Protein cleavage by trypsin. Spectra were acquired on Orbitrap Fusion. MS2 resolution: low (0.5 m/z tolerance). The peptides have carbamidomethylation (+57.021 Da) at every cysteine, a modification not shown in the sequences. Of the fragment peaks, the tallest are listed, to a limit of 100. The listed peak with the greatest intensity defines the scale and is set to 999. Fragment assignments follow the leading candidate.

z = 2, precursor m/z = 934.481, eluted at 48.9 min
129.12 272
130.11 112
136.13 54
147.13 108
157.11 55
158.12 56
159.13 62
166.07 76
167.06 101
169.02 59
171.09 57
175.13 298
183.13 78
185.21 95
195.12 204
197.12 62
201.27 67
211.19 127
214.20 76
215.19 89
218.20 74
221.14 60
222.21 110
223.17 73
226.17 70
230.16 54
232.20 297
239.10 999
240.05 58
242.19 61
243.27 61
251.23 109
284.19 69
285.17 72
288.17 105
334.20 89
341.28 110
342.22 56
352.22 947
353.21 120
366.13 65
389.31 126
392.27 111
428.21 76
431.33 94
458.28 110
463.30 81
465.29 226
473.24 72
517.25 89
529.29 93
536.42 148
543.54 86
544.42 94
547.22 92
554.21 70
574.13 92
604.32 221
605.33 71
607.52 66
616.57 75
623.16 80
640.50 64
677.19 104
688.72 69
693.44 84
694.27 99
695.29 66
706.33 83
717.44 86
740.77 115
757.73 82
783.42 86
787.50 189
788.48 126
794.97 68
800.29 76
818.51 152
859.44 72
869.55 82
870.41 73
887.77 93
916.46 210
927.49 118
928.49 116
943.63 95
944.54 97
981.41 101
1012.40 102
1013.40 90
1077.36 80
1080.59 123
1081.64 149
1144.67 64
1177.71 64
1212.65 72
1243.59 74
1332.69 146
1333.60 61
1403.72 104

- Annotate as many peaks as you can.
  147.13,y1
218.20,y2
389.31,y4
517.25,y5
604.32,y6
717.44,y7
818.51,y8
981.41,y9
1144.67,y10
1332.69,y12
1403.72,y13
239.10,b2
352.22,b3
465.29,b4
536.42,b5
129.12,y1-18
221.14,b2-18
334.20,b3-18
706.33,b7-18
869.55,b8-18
211.19,a2
136.13,immonium Y
353.21,b3 isotope
1333.60,y12 isotope

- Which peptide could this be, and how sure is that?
  THLLASTYYTLSQGNAK (very high, 99%)

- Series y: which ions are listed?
  y1, y2, y4, y5, y6, y7, y8, y9, y10, y12 and y13.

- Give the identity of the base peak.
  Peak m/z 239.10 -> b2: the first 2 residues (TH), charge 1+.

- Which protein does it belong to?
  ATP/GTP-binding integral membrane protein (MSMEG_2788, A0QW31), residues 96 to 112.